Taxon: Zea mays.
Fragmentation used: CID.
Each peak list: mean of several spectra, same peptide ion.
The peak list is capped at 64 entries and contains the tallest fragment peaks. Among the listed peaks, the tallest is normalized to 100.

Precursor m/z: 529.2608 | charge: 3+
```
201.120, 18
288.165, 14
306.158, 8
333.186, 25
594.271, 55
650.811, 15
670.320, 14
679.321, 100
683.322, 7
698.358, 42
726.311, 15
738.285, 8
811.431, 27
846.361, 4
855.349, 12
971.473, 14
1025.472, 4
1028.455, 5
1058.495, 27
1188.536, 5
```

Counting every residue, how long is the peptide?
Residues: 13.

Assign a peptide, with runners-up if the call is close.
1. DLGLESC(cam)IEHVWK [confident]

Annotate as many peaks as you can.
m/z 333.19: y(2)+ +WK
m/z 698.36: y(5)+ +EHV
m/z 811.43: y(6)+ +I
m/z 971.47: y(7)+ +C(cam)
m/z 1058.50: y(8)+ +S
m/z 594.27: y(9)++ +E
m/z 650.81: y(10)++ +L
m/z 679.32: y(11)++ +G
m/z 670.32: y(11)-H2O++
m/z 201.12: a(2)+

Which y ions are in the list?
y2, y5, y6, y7, y8, y9, y10 and y11.

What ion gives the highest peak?
The annotation at m/z 679.321 is y(11)++, which stands for the last 11 residues (GLESCIEHVWK), charge 2+.